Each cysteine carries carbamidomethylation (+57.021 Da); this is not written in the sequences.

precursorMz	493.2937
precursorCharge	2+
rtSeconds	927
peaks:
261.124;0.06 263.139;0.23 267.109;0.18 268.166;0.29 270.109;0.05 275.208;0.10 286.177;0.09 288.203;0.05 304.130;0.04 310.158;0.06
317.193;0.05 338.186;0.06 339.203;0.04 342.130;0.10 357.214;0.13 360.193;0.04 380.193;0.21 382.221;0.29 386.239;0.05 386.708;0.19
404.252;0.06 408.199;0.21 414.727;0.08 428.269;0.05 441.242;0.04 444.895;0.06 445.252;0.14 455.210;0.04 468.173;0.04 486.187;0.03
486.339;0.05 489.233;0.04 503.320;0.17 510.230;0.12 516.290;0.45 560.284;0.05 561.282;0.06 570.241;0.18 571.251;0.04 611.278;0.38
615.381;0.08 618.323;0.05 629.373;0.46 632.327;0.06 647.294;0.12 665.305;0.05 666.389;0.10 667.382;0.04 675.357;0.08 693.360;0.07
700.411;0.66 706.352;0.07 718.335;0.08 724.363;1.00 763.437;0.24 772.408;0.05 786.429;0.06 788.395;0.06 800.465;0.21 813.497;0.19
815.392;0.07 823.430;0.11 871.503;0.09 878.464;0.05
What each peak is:
y3: 317.19
y4: 445.25
y5: 516.29
y6: 629.37
y7: 700.41
y8: 813.50
b3: 286.18
b4: 357.21
b3-H2O: 268.17
b4-H2O: 339.20
Proposed sequence: ATIALAQAAR
Posterior probability: 0.99
Calculated mass: 984.5716 Da
Cleavages seen: 6 of 9
Neutral mass: 984.573 Da
Probable second peptide in the scan: SGPDELDPYVEKK, charge 3, m/z 492.91; its peaks: y2 275.21, y3 404.25, b5 486.19, y4 503.32, y6 763.44, y7 878.46

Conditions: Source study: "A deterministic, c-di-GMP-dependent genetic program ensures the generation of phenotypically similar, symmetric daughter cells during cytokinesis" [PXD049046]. The specimen is from Myxococcus xanthus. Experimental condition: material: cells; treatment: biotin 100 µM and cephalexin 35 µg/ml; time: 4 h; medium: 1% CTT liquid medium; extract: streptavidin enrichment of biotinylated proteins, on-bead tryptic digest. Protease used: trypsin. Recorded with HCD fragmentation (instrument: Orbitrap Exploris 480).